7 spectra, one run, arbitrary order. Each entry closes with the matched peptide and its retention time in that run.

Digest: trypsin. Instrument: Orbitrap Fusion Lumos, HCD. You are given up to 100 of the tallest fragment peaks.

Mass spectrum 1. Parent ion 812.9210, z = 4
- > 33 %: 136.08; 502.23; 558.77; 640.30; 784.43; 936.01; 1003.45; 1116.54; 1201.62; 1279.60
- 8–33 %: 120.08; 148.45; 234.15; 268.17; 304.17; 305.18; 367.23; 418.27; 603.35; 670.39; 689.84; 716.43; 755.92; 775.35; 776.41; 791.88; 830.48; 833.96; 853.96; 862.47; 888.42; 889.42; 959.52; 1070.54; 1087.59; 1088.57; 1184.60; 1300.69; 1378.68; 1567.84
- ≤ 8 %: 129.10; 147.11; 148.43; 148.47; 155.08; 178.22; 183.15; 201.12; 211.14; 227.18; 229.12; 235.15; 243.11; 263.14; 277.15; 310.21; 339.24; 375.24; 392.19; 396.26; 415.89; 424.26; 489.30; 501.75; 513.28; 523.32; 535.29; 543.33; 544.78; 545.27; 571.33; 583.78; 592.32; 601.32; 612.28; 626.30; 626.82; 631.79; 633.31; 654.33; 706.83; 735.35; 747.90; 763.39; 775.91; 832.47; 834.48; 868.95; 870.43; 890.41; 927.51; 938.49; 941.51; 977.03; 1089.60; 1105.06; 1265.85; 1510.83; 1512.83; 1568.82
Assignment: NPREDYLDIYVFGVGPLVNQENINALASK (99%)
Annotation:
- 120.08: imm(F)
- 129.10: y1-18
- 136.08: imm(Y)
- 147.11: y1
- 155.08: internal GP
- 183.15: internal PL-28
- 201.12: y4-17^2
- 211.14: internal PL
- 229.12: internal LD
- 234.15: y2
- 235.15: internal YV-28
- 243.11: internal NQ
- 263.14: internal YV
- 268.17: internal GPL
- 277.15: internal YL
- 304.17: internal VFG
- 305.18: y3
- 310.21: internal PLV
- 367.23: internal VGPL
- 418.27: y4
- 489.30: y5
- 502.23: b8^2
- 558.77: b9^2
- 592.32: y11-18^2
- 601.32: y11^2
- 603.35: y6
- 612.28: b5
- 631.79: b10-17^2
- 640.30: b10^2
- 689.84: b11^2
- 716.43: y7
- 755.92: y14^2
- 775.35: b6
- 775.91: y15-17^2
- 784.43: y15^2
- 791.88: b13^2
- 830.48: y8
- 833.96: y16^2
- 853.96: y17-17^2
- 862.47: y17^2
- 888.42: b7
- 936.01: y18^2
- 941.51: y9-18
- 959.52: y9
- 977.03: y19-17^2
- 1003.45: b8
- 1070.54: y10-17
- 1087.59: y10
- 1116.54: b9
- 1184.60: y11-17
- 1201.62: y11
- 1279.60: b10
- 1300.69: y12
- 1378.68: b11
- 1510.83: y14
- 1567.84: y15
Eluted at 92.8 min

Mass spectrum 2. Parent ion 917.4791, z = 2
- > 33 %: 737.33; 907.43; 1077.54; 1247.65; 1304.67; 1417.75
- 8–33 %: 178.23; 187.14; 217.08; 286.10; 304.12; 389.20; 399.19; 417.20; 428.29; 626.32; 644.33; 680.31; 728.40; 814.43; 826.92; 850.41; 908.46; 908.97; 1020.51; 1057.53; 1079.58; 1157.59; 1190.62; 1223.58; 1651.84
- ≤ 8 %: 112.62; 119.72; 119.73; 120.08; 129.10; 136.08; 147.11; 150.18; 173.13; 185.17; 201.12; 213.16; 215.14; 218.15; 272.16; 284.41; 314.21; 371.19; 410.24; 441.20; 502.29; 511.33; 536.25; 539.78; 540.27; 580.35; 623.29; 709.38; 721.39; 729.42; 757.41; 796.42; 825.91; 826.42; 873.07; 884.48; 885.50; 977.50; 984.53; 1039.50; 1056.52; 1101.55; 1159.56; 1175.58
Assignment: SESILGGLGLGLGGSGC(+57.02)TAK (99%)
Annotation:
- 129.10: y1-18
- 147.11: y1
- 201.12: y2-17
- 217.08: b2
- 218.15: y2
- 286.10: b3-18
- 304.12: b3
- 314.21: internal SIL
- 389.20: a4
- 399.19: b4-18
- 417.20: b4
- 536.25: y5
- 623.29: y6
- 626.32: b7-18
- 644.33: b7
- 680.31: y7
- 709.38: y16^2
- 729.42: a8
- 737.33: y8
- 757.41: b8
- 796.42: b9-18
- 814.43: b9
- 850.41: y9
- 907.43: y10
- 908.46: precursor-18^2
- 908.97: precursor-17^2
- 984.53: b11
- 1020.51: y11
- 1077.54: y12
- 1190.62: y13
- 1247.65: y14
- 1304.67: y15
- 1417.75: y16
Eluted at 84.5 min

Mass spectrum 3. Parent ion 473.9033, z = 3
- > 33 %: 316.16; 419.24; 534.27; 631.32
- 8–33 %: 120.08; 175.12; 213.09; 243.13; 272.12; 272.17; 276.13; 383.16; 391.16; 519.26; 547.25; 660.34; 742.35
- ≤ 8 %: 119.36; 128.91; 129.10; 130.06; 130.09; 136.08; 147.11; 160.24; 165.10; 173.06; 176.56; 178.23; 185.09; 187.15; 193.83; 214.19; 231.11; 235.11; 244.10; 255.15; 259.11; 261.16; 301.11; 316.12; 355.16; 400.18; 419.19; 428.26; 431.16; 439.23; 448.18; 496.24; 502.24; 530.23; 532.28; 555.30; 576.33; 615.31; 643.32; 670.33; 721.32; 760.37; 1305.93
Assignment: FQDGVLEPDFPR (99%)
Annotation:
- 120.08: imm(F)
- 173.06: internal DG
- 175.12: y1
- 185.09: internal PD-28
- 213.09: internal PD
- 243.13: internal LE
- 244.10: internal QD
- 255.15: y2-17
- 259.11: b2-17
- 272.12: internal DGV
- 272.17: y2
- 276.13: b2
- 316.16: y5^2
- 391.16: b3
- 400.18: internal QDGV
- 419.24: y3
- 431.16: b4-17
- 448.18: b4
- 519.26: a5
- 530.23: b5-17
- 534.27: y4
- 547.25: b5
- 631.32: y5
- 643.32: b6-17
- 660.34: b6
- 742.35: y6-18
- 760.37: y6
Eluted at 68.8 min

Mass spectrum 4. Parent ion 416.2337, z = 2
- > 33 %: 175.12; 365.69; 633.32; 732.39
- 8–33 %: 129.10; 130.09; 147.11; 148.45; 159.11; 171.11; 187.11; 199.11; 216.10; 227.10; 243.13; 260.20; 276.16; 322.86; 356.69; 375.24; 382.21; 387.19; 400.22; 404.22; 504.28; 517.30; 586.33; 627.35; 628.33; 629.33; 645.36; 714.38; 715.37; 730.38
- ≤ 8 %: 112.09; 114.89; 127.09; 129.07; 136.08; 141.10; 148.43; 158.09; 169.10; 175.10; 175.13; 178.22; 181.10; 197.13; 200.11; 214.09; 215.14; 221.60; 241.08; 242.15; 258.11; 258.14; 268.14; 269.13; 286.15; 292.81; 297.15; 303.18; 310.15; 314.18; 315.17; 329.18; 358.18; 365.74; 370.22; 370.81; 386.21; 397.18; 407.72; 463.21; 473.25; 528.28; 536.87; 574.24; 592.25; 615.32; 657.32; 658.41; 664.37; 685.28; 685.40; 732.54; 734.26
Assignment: VSQLQEK (99%)
Annotation:
- 129.10: y1-18
- 130.09: y1-17
- 147.11: y1
- 159.11: a2
- 169.10: b2-18
- 187.11: b2
- 258.14: y2-18
- 276.16: y2
- 297.15: b3-18
- 314.18: y5-18^2
- 315.17: b3
- 329.18: internal SQL
- 358.18: y6-17^2
- 386.21: y3-18
- 387.19: y3-17
- 404.22: y3
- 407.72: precursor-17^2
- 517.30: y4
- 627.35: y5-18
- 628.33: y5-17
- 645.36: y5
- 714.38: y6-18
- 715.37: y6-17
- 732.39: y6
Probably mixed in: TPEEVTR [z=2] - y1 175.12, b2 199.11, y3 375.24, y4 504.28, y5 633.32, y6 730.38
Eluted at 19.1 min

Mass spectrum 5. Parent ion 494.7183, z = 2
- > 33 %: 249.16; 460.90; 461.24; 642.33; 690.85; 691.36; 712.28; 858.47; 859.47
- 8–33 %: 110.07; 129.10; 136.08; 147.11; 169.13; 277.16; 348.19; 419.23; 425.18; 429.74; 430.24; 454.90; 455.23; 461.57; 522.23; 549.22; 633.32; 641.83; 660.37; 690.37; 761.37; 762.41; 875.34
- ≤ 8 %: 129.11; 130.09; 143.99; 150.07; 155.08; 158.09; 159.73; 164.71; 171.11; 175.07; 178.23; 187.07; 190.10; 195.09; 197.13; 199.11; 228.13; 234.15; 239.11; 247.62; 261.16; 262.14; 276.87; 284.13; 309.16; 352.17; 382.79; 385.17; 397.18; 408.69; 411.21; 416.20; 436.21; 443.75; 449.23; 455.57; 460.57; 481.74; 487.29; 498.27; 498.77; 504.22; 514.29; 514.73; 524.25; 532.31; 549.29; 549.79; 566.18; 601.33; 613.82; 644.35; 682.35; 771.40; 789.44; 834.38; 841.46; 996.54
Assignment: LYYGDDDK (98%)
Annotation:
- 129.10: y1-18
- 130.09: y1-17
- 136.08: imm(Y)
- 147.11: y1
- 249.16: a2
- 262.14: y2
- 277.16: b2
- 549.22: y5
- 712.28: y6
- 875.34: y7
Probably mixed in: VPGETHPTQLAGGSK [z=3] - b2 197.13, y2 234.15, y4 348.19, y5 419.23, y6 532.31, y7 660.37, y9 858.47
Eluted at 28.7 min

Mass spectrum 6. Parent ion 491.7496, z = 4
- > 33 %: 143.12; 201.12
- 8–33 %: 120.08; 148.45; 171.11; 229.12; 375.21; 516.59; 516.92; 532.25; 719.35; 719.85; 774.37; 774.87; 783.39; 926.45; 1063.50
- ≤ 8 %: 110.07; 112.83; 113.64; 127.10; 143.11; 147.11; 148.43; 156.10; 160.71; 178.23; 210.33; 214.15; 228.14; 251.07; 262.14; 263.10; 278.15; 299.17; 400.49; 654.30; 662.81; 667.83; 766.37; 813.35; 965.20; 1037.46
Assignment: DIGLQINFHGDELHPMK (99%)
Annotation:
- 110.07: imm(H)
- 120.08: imm(F)
- 143.12: internal IG-28
- 147.11: y1
- 171.11: internal IG
- 201.12: a2
- 228.14: internal IN
- 229.12: b2
- 278.15: y2
- 375.21: y3
- 532.25: y9^2
- 654.30: y11-17^2
- 662.81: y11^2
- 719.35: y12^2
- 719.85: y12^2+i
- 774.37: y13-18^2
- 774.87: y13-17^2
- 783.39: y13^2
- 926.45: y8
- 1063.50: y9
Eluted at 71.7 min

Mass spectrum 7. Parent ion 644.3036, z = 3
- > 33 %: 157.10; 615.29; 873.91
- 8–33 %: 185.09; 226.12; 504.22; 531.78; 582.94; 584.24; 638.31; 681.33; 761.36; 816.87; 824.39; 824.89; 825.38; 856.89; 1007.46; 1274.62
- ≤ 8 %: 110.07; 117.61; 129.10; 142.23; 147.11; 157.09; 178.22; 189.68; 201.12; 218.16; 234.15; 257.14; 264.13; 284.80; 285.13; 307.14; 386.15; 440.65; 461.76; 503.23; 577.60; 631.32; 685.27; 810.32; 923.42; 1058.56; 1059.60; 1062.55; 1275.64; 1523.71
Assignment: SPPQC(+57.02)SPDGAFRPVQC(+57.02)K (99%)
Annotation:
- 129.10: y1-18
- 147.11: y1
- 157.10: a2
- 185.09: b2
- 226.12: internal PQ
- 264.13: b3-18
- 307.14: y2
- 386.15: internal PQC(+57.02)
- 531.78: y9^2
- 582.94: y15^3
- 615.29: y16^3
- 631.32: y5
- 681.33: y12^2
- 761.36: y13^2
- 816.87: y14-17^2
- 825.38: y14^2
- 873.91: y15^2
- 1062.55: y9
- 1274.62: y11
Eluted at 39.4 min